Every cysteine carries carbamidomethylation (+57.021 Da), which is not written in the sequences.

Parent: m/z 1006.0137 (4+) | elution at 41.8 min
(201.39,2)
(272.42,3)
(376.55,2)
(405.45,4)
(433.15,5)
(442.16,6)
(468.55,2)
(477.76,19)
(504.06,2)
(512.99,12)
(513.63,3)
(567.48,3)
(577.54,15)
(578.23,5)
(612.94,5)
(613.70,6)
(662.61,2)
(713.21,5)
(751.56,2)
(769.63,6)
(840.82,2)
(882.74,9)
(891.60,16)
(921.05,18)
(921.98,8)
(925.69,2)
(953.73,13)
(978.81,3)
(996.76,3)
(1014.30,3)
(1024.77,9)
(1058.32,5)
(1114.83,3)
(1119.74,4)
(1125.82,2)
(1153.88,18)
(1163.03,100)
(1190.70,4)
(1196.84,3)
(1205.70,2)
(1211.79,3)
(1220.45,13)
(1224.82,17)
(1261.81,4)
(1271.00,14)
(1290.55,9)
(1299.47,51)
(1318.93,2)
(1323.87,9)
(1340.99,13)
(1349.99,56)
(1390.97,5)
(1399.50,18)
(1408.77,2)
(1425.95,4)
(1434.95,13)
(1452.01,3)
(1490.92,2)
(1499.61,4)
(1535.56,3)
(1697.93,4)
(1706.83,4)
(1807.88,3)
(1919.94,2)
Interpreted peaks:
| m/z | ion |
|---|---|
| 405.45 | y3+ +VMR |
| 891.60 | y8+ |
| 1119.74 | y10+ +LD |
| 1190.70 | y11+ +A |
| 1261.81 | y12+ +A |
| 1408.77 | y13+ +F |
| 978.81 | y17++ |
| 1014.30 | y18++ +A |
| 1163.03 | y21++ +PLS |
| 1220.45 | y22++ +D |
| 1271.00 | y23++ +T |
| 1299.47 | y24++ +G |
| 1349.99 | y25++ +T |
| 1399.50 | y26++ +V |
| 1434.95 | y27++ +A |
| 468.55 | b4+ |
| 567.48 | b5+ +V |
| 769.63 | b7+ +TT |
| 882.74 | b8+ +L |
| 442.16 | b8++ |
| 953.73 | b9+ +A |
| 477.76 | b9++ |
| 1024.77 | b10+ +A |
| 512.99 | b10++ |
| 577.54 | b11++ +E |
| 1224.82 | b12+ +A |
| 612.94 | b12++ |
| 1323.87 | b13+ +V |
| 713.21 | b14++ +T |
| 1697.93 | b17+ +GTD |
| 1452.01 | b28++ |
| 1290.55 | y24-H2O++ |
| 1340.99 | y25-H2O++ |
| 1425.95 | y27-H2O++ |
| 751.56 | b7-H2O+ |
| 925.69 | a9+ |
| 996.76 | a10+ |
| 1125.82 | a11+ |
| 1196.84 | a12+ |
| 921.05 | b26+++ or y16++ |
| 1153.88 | b11+ or y21-H2O++ |
Ranking: {"LRPTVTTLAAEAVTGTDPLSADFREFAALDGNTVDVMR": 0.99}
Modifications: none; Molecular formula: C174H282N48O59S; Theoretical neutral mass: 4020.0262 Da; Precursor error: -0.1 ppm; Share of listed intensity explained: 87%; Backbone bonds with an ion: 21 of 37; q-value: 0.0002; Neutral mass: 4020.026 Da; Residues the ladder does not order: L1-T4, P18-S20, D22-E25, L29-D30, G31-D35, V36-R38

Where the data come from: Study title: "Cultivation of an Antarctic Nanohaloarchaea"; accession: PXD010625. Enzyme used for proteolysis: trypsin. Mass spectrometer: Orbitrap Fusion Lumos. Fragment m/z values are accurate only to about 0.5.